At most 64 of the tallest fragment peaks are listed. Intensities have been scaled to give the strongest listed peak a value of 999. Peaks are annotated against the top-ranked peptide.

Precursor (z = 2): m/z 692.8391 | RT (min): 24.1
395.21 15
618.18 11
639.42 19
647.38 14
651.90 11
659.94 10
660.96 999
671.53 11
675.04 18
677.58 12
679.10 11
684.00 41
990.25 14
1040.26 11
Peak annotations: none made
First choice: [TMT6plex]-DAGM[Oxidation]Q[Deamidated]LQGYR [20%]; alternatively [TMT6plex]-DAGM[Oxidation]QLQ[Deamidated]GYR [15%]
The site of the modification is ambiguous.

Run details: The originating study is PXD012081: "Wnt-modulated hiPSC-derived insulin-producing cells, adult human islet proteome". Species of origin: Homo sapiens. Sample details: run type: fraction series; material: hiPSC-derived pancreatic endocrine cells and adult pancreatic islets (mixed in TMT pool); extract: basic pH reversed-phase peptide fraction. The proteins were cleaved with trypsin. The instrument in this experiment was Orbitrap Fusion; ions were fragmented by CID. MS2 resolution: low (0.5 m/z tolerance).